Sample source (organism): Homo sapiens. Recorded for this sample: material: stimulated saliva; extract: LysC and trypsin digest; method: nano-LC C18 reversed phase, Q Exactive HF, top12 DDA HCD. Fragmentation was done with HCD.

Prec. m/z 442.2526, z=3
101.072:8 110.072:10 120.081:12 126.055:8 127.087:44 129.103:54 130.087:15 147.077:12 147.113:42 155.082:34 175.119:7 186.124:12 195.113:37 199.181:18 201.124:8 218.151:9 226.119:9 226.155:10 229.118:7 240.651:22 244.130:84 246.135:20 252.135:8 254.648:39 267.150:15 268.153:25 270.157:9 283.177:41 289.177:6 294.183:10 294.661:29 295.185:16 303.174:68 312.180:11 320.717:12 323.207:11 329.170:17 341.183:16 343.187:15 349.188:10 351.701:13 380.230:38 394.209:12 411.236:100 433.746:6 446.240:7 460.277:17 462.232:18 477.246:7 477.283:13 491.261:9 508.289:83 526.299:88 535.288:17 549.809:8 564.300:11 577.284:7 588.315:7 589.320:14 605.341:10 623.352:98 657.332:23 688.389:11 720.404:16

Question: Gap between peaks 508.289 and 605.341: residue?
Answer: Subtraction gives 97.052, which matches the residue mass of proline (P) (97.053).

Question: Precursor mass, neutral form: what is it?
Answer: Computed: 1323.736 Da. Method: (m/z − 1.00728) × 3.

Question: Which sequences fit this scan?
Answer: QPKGPPPPPGQPK
Probability: 99%

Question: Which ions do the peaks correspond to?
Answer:
- a1, 101.072
- internal-GP-28, 127.087
- y1-18, 129.103
- y1-17, 130.087
- y1, 147.113
- internal-GP, 155.082
- internal-KG, 186.124
- internal-PP, 195.113
- b2, 226.119
- y2-18, 226.155
- b5-17^2, 246.135
- internal-GPP, 252.135
- b5^2, 254.648
- internal-PKG, 283.177
- b6-17^2, 294.661
- b6^2, 303.174
- y6^2, 312.180
- b7-17^2, 343.187
- internal-GPPP, 349.188
- b7^2, 351.701
- internal-PKGP, 380.230
- b4-17, 394.209
- b4, 411.236
- internal-PPPPG, 446.240
- internal-PPPGQ, 477.246
- internal-PKGPP, 477.283
- b5-17, 491.261
- b5, 508.289
- y5, 526.299
- b6-17, 588.315
- b6, 605.341
- y6, 623.352
- y7, 720.404